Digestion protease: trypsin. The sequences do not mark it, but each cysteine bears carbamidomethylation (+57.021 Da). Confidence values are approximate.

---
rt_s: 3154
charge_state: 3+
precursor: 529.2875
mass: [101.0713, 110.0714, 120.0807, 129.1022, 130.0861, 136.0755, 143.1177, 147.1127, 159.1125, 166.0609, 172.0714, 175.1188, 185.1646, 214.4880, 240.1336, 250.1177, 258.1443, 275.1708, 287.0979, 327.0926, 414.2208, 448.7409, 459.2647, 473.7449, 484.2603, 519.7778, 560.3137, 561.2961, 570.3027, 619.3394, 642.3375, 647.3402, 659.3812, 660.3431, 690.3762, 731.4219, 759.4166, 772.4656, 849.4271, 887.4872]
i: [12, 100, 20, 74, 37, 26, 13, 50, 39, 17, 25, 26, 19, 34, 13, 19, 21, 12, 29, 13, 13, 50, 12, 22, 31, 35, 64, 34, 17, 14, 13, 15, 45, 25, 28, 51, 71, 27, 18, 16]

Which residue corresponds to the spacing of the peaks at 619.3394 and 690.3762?
The observed gap, 71.0368, agrees with the residue mass of alanine (A), 71.0371.

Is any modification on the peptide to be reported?
No reportable modification.

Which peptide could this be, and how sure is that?
RGLMTTVHAATATQK (0.99)

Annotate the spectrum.
101.07: immonium Q
110.07: immonium H
129.10: y1-H2O
130.09: y1-NH3
147.11: y1
258.14: y2-NH3
275.17: y2
414.22: y8²⁺
448.74: b8²⁺
484.26: b9²⁺
519.78: b10²⁺
561.30: b11-H2O²⁺
570.30: b11²⁺
619.34: y6
642.34: b6-H2O
647.34: b13-H2O²⁺
660.34: b6
690.38: y7
731.42: a7
759.42: b7

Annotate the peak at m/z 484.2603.
The peak at m/z 484.2603 is the ion b9²⁺, which here means the first 9 residues (RGLMTTVHA), charge 2+.

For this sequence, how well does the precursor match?
m/z (calc) = 529.2875; error = 0.0 ppm.

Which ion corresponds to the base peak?
The peak at m/z 110.0714 is immonium H: the immonium ion of histidine.